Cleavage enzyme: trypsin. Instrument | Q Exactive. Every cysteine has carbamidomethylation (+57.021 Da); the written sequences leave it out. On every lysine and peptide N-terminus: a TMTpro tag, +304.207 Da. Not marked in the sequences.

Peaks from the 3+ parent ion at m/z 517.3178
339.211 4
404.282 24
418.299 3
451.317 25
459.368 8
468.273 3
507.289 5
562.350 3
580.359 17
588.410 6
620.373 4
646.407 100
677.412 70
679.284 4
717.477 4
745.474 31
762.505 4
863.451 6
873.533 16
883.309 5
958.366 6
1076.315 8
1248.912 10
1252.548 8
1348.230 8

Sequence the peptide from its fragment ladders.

The precursor appears at m/z 517.3178 with charge 3+; its neutral mass is 1548.932 Da.

y ions: C-terminus first, starting mass water plus a proton (19.018):
y1 451.317: +432.299 = K(+304.21)
y2 580.359: +129.042 = E
y3 677.412: +97.053 = P
Step from the last y ion to MH+: 872.53 = unidentified residues

b fragments, read from the N-terminus, starting with one proton (1.007):
b1 404.282: +403.275 = V with the terminal +304.21
b3 646.407: +242.125 = perhaps E + L/I (order unknown)
b4 745.474: +99.067 = V
b5 873.533: +128.059 = Q
What is left from the last b ion to MH+ less water: 658.40 = unidentified residues

These singly charged ions give only part of the sequence: V<242.125>VQPEK.

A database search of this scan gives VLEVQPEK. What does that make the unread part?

242.125 Da is LE, whose residues add up to 242.127.
Calculated mass 1548.937 Da; observed 1548.932 Da.

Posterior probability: 0.99
Annotation: 451.317 is y_1 | 580.359 is y_2 | 677.412 is y_3 | 339.211 is y_3++ | 404.282 is b_1 | 646.407 is b_3 | 745.474 is b_4 | 873.533 is b_5 | 562.350 is y_2-H2O | 717.477 is a_4